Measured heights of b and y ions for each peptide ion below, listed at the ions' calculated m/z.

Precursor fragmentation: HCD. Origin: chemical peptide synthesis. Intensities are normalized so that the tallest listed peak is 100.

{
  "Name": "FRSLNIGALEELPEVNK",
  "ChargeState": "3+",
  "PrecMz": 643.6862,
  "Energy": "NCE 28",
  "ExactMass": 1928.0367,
  "m_z": [147.113, 261.156, 293.663, 304.177, 309.672, 350.205, 360.224, 366.214, 394.724, 414.727, 430.243, 479.248, 486.785, 489.267, 504.293, 535.790, 551.306, 571.309, 586.320, 615.828, 618.336, 672.370, 699.404, 720.896, 731.420, 788.441, 828.446, 859.478, 957.489, 972.562, 1070.573, 1101.605, 1141.610, 1198.631, 1230.648, 1343.732],
  "ab": [4, 14, 14, 1, 1, 4, 8, 1, 7, 1, 19, 2, 8, 3, 2, 4, 10, 1, 100, 10, 14, 2, 28, 1, 11, 17, 37, 73, 37, 17, 8, 6, 3, 2, 11, 3],
  "ann": ["y1", "y2", "y5^2", "b2", "b5^2", "y6^2", "y3", "b6^2", "b7^2", "y7^2", "b8^2", "y8^2", "b9^2", "y4", "b4", "y9^2", "b10^2", "y10^2", "y5", "b11^2", "b5", "b12^2", "y6", "b13^2", "b6", "b7", "y7", "b8", "y8", "b9", "y9", "b10", "y10", "y11", "b11", "b12"]
}

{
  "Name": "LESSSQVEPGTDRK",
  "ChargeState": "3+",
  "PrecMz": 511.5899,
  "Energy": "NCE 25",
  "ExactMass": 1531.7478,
  "m_z": [147.113, 152.111, 243.134, 303.214, 330.166, 337.185, 401.706, 417.198, 451.241, 504.230, 515.270, 519.289, 558.786, 576.310, 602.302, 632.289, 645.818, 673.363, 710.339, 731.357, 802.405, 860.400, 901.474],
  "ab": [1, 1, 31, 3, 2, 18, 2, 1, 1, 1, 2, 1, 6, 2, 8, 5, 100, 27, 22, 3, 5, 1, 2],
  "ann": ["y1", "y2^2", "b2", "y2", "b3", "y6^2", "y7^2", "b4", "y8^2", "b5", "y9^2", "y4", "y10^2", "y5", "y11^2", "b6", "y12^2", "y6", "y13^2", "b7", "y7", "b8", "y8"]
}

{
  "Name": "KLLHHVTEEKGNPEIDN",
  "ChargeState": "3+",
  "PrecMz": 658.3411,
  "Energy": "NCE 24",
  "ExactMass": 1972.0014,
  "m_z": [133.061, 242.186, 248.088, 315.198, 355.270, 361.172, 364.732, 415.256, 479.777, 490.214, 492.329, 544.298, 587.267, 608.346, 623.283, 629.388, 636.857, 672.818, 693.878, 728.457, 741.347, 742.404, 758.332, 806.926, 809.876, 829.504, 863.468, 866.418, 886.427, 920.981, 922.961, 958.547, 1015.469, 1087.589, 1144.512, 1215.684, 1245.559],
  "ab": [55, 1, 84, 5, 2, 17, 24, 6, 4, 1, 6, 3, 16, 8, 1, 5, 2, 1, 37, 4, 3, 3, 1, 60, 2, 1, 100, 4, 1, 62, 6, 1, 1, 1, 1, 1, 3],
  "ann": ["y1", "b2", "y2", "b5^2", "b3", "y3", "b6^2", "b7^2", "b8^2", "y4", "b4", "b9^2", "y5", "b10^2", "y11^2", "b5", "b11^2", "y12^2", "b12^2", "b6", "y13^2", "b13^2", "y7", "b14^2", "y14^2", "b7", "b15^2", "y15^2", "y8", "b16^2", "y16^2", "b8", "y9", "b9", "y10", "b10", "y11"]
}

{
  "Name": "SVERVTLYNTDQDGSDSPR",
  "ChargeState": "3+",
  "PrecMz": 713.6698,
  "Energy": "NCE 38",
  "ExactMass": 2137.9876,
  "m_z": [175.119, 187.108, 272.172, 336.687, 359.204, 472.251, 474.231, 561.263, 571.320, 618.284, 672.367, 733.311, 734.321, 785.452, 861.370, 948.515, 976.397, 976.951, 1062.558, 1077.444, 1191.487, 1278.632],
  "ab": [18, 9, 27, 2, 72, 18, 17, 14, 7, 100, 34, 67, 14, 73, 39, 49, 28, 2, 35, 12, 4, 10],
  "ann": ["y1", "b2", "y2", "b6^2", "y3", "b4", "y4", "y5", "b5", "y6", "b6", "y7", "y13^2", "b7", "y8", "b8", "y9", "y17^2", "b9", "y10", "y11", "b11"]
}

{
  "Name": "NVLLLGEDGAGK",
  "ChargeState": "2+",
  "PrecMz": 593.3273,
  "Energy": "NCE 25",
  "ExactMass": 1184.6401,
  "m_z": [147.113, 204.134, 214.119, 275.171, 327.203, 332.193, 373.688, 430.230, 440.287, 447.220, 486.772, 536.306, 553.371, 576.262, 610.392, 633.284, 739.435, 746.368, 854.462, 859.452, 911.483, 972.536, 982.520, 1039.542, 1071.604],
  "ab": [1, 5, 100, 2, 100, 8, 1, 1, 56, 6, 9, 1, 15, 8, 2, 99, 1, 80, 1, 63, 1, 82, 1, 1, 1],
  "ann": ["y1", "y2", "b2", "y3", "b3", "y4", "y8^2", "y9^2", "b4", "y5", "y10^2", "y11^2", "b5", "y6", "b6", "y7", "b7", "y8", "b8", "y9", "b9", "y10", "b10", "b11", "y11"]
}

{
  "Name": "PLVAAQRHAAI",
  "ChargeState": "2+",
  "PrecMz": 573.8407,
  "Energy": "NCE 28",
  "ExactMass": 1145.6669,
  "m_z": [132.102, 203.139, 211.144, 274.176, 310.213, 368.727, 381.250, 383.720, 411.235, 419.238, 437.256, 452.287, 468.772, 472.775, 508.293, 525.314, 567.336, 580.345, 695.395, 736.446, 766.432, 837.469, 873.505, 936.537, 1049.621],
  "ab": [7, 10, 80, 3, 36, 1, 15, 1, 6, 5, 35, 7, 47, 82, 100, 23, 10, 3, 16, 6, 29, 60, 7, 51, 6],
  "ann": ["y1", "y2", "b2", "y3", "b3", "b7^2", "b4", "y7^2", "y4", "y8^2", "b8^2", "b5", "y9^2", "b9^2", "b10^2", "y10^2", "y5", "b6", "y6", "b7", "y7", "y8", "b8", "y9", "y10"]
}

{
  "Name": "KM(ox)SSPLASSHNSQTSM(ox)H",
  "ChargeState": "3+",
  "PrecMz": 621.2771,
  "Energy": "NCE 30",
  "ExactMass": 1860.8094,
  "m_z": [156.077, 276.138, 303.112, 450.202, 479.196, 491.192, 521.753, 522.712, 566.228, 578.774, 686.320, 706.282, 706.815, 736.844, 750.331, 780.360, 793.847, 820.325, 853.877, 867.365, 905.440],
  "ab": [100, 3, 5, 3, 5, 4, 8, 3, 6, 9, 5, 7, 14, 4, 6, 6, 14, 13, 10, 18, 4],
  "ann": ["y1", "b2", "y2", "b4", "y8^2", "y4", "b10^2", "y9^2", "y10^2", "b11^2", "b13^2", "y6", "y13^2", "b14^2", "y14^2", "b15^2", "y15^2", "y7", "b16^2", "y16^2", "b9"]
}

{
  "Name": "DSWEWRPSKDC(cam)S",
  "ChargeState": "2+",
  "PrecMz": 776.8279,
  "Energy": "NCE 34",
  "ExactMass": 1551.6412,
  "m_z": [106.050, 203.066, 266.081, 381.107, 389.146, 509.202, 518.188, 582.759, 586.778, 596.234, 644.291, 675.798, 693.287, 704.267, 719.314, 724.307, 849.388, 860.369, 1035.468, 1044.453, 1164.510, 1172.548, 1287.575, 1350.590],
  "ab": [10, 23, 72, 9, 30, 26, 24, 16, 10, 11, 26, 41, 63, 5, 28, 16, 50, 59, 100, 8, 64, 34, 26, 7],
  "ann": ["y1", "b2", "y2", "y3", "b3", "y4", "b4", "y9^2", "b9^2", "y5", "b10^2", "y10^2", "y6", "b5", "y11^2", "b11^2", "y7", "b6", "y8", "b8", "y9", "b9", "b10", "y10"]
}